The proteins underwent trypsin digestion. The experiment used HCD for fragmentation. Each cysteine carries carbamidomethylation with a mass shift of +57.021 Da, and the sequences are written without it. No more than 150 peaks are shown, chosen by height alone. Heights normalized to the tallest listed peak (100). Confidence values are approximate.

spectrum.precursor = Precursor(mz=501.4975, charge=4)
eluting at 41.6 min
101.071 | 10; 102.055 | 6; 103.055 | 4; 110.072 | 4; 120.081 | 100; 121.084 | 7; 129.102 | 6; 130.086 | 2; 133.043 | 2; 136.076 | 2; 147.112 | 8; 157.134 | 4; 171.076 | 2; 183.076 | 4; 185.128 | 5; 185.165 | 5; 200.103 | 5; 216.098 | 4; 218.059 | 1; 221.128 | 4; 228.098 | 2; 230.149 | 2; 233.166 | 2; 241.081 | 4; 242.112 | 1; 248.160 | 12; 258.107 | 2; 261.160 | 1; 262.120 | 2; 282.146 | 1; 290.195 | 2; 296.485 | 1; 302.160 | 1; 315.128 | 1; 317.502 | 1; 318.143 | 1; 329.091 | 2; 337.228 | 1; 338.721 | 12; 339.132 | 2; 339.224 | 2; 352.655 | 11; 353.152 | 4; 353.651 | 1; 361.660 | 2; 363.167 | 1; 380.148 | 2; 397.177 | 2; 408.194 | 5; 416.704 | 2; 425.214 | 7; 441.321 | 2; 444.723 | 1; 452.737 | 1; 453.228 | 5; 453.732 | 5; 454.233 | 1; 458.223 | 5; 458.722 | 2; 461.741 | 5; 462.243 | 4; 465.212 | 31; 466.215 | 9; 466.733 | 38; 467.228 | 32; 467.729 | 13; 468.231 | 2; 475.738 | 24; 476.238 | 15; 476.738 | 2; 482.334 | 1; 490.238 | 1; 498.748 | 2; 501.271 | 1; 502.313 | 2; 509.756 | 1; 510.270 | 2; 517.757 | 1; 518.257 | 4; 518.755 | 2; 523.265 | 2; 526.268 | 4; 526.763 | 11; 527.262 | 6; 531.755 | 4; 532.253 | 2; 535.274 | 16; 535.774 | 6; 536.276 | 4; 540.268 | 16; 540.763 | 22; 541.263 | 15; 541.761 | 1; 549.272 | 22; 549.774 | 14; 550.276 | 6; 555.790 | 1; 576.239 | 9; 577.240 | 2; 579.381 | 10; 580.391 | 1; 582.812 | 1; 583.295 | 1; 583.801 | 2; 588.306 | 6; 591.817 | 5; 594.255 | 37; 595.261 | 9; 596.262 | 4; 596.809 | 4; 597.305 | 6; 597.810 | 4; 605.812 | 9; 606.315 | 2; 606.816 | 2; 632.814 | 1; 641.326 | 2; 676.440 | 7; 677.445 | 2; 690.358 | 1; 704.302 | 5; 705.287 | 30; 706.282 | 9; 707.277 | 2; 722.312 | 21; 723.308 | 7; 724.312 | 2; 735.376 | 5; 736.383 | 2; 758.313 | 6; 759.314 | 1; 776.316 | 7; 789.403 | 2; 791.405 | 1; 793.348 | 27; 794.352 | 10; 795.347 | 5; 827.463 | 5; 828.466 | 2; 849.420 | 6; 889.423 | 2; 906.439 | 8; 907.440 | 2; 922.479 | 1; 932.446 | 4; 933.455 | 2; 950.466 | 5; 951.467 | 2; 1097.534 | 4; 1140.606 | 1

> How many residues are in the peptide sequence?
It contains 17 residues.

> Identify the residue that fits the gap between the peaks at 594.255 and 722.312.
Observed 128.057, residue mass 128.059, matched to glutamine (Q).

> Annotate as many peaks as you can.
101.071 = imm(Q), 102.055 = imm(E), 120.081 = imm(F), 121.084 = imm(F) isotope, 129.102 = y1-H2O, 130.086 = y1-NH3, 133.043 = imm(C(cam)), 147.112 = y1, 157.134 = internal LA-CO, 185.128 = internal LA, 200.103 = internal AQ, 216.098 = internal NT, 218.059 = internal GC, 230.149 = y2-H2O, 233.166 = internal FL-CO, 248.160 = y2, 258.107 = internal QE, 261.160 = internal FL, 262.120 = internal FN, 315.128 = internal QEG, 352.655 = y6-H2O^2+, 361.660 = y6^2+, 363.167 = internal FNT, 397.177 = y7^2+, 408.194 = y3, 416.704 = b7-NH3^2+, 425.214 = b7^2+, 465.212 = y4, 466.215 = y4 isotope, 466.733 = b8-H2O^2+, 467.228 = b8-NH3^2+, 467.729 = b8-NH3^2+ isotope, 468.231 = b8-NH3^2+ 2nd isotope, 475.738 = b8^2+, 476.238 = b8^2+ isotope, 476.738 = b8^2+ 2nd isotope, 540.268 = b9-H2O^2+, 540.763 = b9-NH3^2+, 541.263 = b9-NH3^2+ isotope, 541.761 = b9-NH3^2+ 2nd isotope, 549.272 = b9^2+, 549.774 = b9^2+ isotope, 550.276 = b9^2+ 2nd isotope, 576.239 = y5-H2O, 577.240 = y5-H2O isotope, 588.306 = b5, 594.255 = y5, 595.261 = y5 isotope, 596.262 = y5 2nd isotope, 596.809 = b10-H2O^2+, 597.305 = b10-NH3^2+, 597.810 = b10-NH3^2+ isotope, 605.812 = b10^2+, 606.315 = b10^2+ isotope, 606.816 = b10^2+ 2nd isotope, 632.814 = b11-NH3^2+, 641.326 = b11^2+, 704.302 = y6-H2O, 705.287 = y6-NH3, 722.312 = y6, 735.376 = b6, 736.383 = b6 isotope, 776.316 = y7-NH3, 793.348 = y7, 794.352 = y7 isotope, 849.420 = b7, 906.439 = y8, 907.440 = y8 isotope, 950.466 = b8, 951.467 = b8 isotope, 1097.534 = b9

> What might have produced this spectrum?
RKTSDFNTFLAQEGCTK
Confidence: near certain, 99%

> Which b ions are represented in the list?
b5, b6, b7, b8, b9, b10 and b11.

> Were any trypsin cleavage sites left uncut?
Yes, 2: after R1 and K2.

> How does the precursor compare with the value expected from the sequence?
The calculated m/z comes out at 501.4967, for an error of +1.5 ppm.